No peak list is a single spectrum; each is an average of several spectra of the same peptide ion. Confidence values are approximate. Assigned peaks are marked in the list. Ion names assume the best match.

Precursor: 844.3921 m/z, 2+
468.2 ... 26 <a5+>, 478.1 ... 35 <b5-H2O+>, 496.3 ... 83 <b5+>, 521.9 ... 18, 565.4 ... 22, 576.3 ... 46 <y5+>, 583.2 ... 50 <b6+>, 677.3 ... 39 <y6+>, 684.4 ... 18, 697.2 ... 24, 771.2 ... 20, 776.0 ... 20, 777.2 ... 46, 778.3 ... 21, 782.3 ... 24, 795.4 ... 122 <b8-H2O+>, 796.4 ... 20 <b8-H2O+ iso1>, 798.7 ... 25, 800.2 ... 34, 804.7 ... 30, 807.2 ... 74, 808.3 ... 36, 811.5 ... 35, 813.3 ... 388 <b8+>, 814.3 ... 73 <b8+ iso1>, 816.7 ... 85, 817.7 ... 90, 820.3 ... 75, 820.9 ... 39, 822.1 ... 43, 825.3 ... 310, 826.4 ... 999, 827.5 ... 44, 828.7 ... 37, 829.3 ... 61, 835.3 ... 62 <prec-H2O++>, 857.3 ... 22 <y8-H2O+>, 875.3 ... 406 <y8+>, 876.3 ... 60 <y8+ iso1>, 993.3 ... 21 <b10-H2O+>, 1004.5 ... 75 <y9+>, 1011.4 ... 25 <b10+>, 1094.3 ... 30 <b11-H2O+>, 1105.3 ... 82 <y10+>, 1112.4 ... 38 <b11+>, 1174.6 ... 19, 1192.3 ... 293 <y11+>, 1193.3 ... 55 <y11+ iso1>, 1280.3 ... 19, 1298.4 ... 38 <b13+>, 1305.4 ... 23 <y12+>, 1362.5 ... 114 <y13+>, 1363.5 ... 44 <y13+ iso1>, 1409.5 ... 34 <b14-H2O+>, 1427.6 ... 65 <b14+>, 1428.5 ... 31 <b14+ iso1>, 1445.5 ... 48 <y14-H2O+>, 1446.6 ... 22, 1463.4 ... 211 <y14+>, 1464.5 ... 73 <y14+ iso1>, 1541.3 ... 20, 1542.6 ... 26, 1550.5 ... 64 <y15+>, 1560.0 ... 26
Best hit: HSTGISTEPTTGEENK
Certainty: very strong
Mods: none
Chemical formula: C68H110N20O30
Monoisotopic mass: 1686.7697 Da
Share of listed intensity explained: 54%
Protein match: DnaJ homolog 1, mitochondrial (mdj1, P87239)
Protein positions: 482-497
Order not fixed by the main ion series: P9-T10, G12-E13, N15-K16

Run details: Taxon: Schizosaccharomyces pombe. Fragmentation method: CID. Low-resolution MS/MS; allow 0.5 m/z on fragment masses.